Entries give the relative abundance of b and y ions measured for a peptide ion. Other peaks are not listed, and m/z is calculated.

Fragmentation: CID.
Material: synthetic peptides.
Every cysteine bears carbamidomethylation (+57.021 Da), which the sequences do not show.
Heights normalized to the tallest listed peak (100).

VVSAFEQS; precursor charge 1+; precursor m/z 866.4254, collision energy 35
<pre>
{357.213, 2} b4
{363.151, 4} y3
{504.282, 15} b5
{510.219, 11} y4
{581.257, 10} y5
{633.324, 53} b6
{668.289, 32} y6
{761.383, 100} b7
{767.357, 2} y7
</pre>

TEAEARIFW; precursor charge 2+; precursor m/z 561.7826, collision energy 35
<pre>
{205.097, 30} y1
{231.098, 39} b2
{302.135, 10} b3
{352.166, 37} y2
{386.203, 2} b7++
{431.177, 11} b4
{446.737, 6} y7++
{459.738, 11} b8++
{465.250, 6} y3
{502.214, 4} b5
{511.259, 1} y8++
{621.351, 13} y4
{658.315, 14} b6
{692.388, 30} y5
{771.400, 46} b7
{821.430, 23} y6
{892.468, 100} y7
{918.468, 88} b8
</pre>

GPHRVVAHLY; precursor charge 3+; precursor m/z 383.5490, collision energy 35
<pre>
{146.574, 3} b3++
{155.081, 4} b2
{182.081, 41} y1
{224.624, 7} b4++
{274.159, 9} b5++
{292.140, 2} b3
{295.165, 24} y2
{301.668, 1} y5++
{323.693, 15} b6++
{351.203, 10} y6++
{359.211, 3} b7++
{427.741, 100} b8++
{429.253, 19} y7++
{448.242, 4} b4
{484.283, 65} b9++
{497.783, 30} y8++
{503.261, 7} y4
{546.309, 2} y9++
{547.310, 1} b5
{602.330, 5} y5
{646.378, 2} b6
{701.398, 3} y6
{717.415, 5} b7
</pre>

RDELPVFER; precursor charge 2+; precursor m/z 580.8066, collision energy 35
<pre>
{175.119, 19} y1
{272.135, 60} b2
{304.162, 3} y2
{306.161, 2} b5++
{324.179, 1} y5++
{355.695, 3} b6++
{401.178, 34} b3
{429.229, 2} b7++
{445.243, 2} y7++
{451.230, 8} y3
{493.751, 3} b8++
{502.756, 1} y8++
{514.262, 25} b4
{550.298, 9} y4
{611.315, 2} b5
{647.351, 33} y5
{710.383, 44} b6
{760.435, 62} y6
{857.452, 28} b7
{889.478, 100} y7
{986.494, 77} b8
{1004.505, 27} y8
</pre>

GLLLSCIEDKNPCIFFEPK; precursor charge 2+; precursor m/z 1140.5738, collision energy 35
<pre>
{373.208, 5} y3
{397.281, 4} b4
{484.313, 6} b5
{520.277, 12} y4
{565.300, 3} b10++
{622.321, 2} b11++
{644.344, 7} b6
{667.345, 36} y5
{670.848, 3} b12++
{697.842, 2} y11++
{750.863, 4} b13++
{757.428, 15} b7
{762.364, 6} y12++
{780.429, 11} y6
{807.405, 7} b14++
{818.906, 2} y13++
{880.939, 3} b15++
{886.470, 12} b8
{898.921, 11} y14++
{940.460, 11} y7
{942.437, 11} y15++
{954.473, 5} b16++
{998.979, 9} y16++
{1001.497, 43} b9
{1018.995, 5} b17++
{1037.512, 100} y8
{1055.521, 15} y17++
{1067.521, 5} b18++
{1112.063, 8} y18++
{1129.592, 14} b10
{1151.555, 31} y9
{1243.635, 49} b11
{1279.650, 84} y10
{1340.688, 5} b12
{1394.677, 28} y11
{1500.719, 6} b13
{1523.720, 31} y12
{1613.803, 30} b14
{1636.804, 8} y13
{1760.871, 7} b15
{1796.835, 8} y14
{1883.867, 12} y15
{1907.939, 9} b16
{1996.951, 1} y16
</pre>

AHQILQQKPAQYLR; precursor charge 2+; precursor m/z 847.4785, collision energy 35
<pre>
{288.203, 1} y2
{337.162, 19} b3
{450.246, 16} b4
{451.266, 8} y3
{563.330, 19} b5
{579.325, 3} y4
{622.859, 3} y10++
{650.362, 4} y5
{679.401, 3} y11++
{691.389, 19} b6
{743.430, 33} y12++
{747.415, 100} y6
{760.423, 1} b13++
{811.960, 11} y13++
{819.447, 26} b7
{875.510, 34} y7
{947.542, 25} b8
{1003.568, 29} y8
{1115.632, 6} b10
{1131.627, 34} y9
{1243.691, 4} b11
{1244.711, 33} y10
{1357.795, 15} y11
{1406.754, 2} b12
{1485.854, 5} y12
{1519.838, 6} b13
</pre>